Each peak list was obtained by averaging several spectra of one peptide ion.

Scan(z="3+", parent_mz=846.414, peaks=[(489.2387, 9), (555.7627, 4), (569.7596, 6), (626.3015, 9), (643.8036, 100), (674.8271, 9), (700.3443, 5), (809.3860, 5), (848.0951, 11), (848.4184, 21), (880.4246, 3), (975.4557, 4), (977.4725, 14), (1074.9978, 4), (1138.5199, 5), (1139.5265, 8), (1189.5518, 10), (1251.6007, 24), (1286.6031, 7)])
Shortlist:
1. FLQSAAGHYYLPPDPAEVC(+57.02)VFR (fairly confident)
Elemental formula: C118H169N29O32S; Bonds covered: 8 of 21
Fragment assignments:
- 809.39: y6
- 880.42: y7
- 977.47: y8
- 489.24: y8(2+)
- 1189.55: y10
- 1286.60: y11
- 643.80: y11(2+)
- 700.34: y12(2+)
- 1075.00: y19(2+)
- 975.46: b9
- 1138.52: b10
- 569.76: b10(2+)
- 1251.60: b11
- 626.30: b11(2+)
- 674.83: b12(2+)

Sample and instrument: Taxonomy: Zea mays. The method of fragmentation was CID.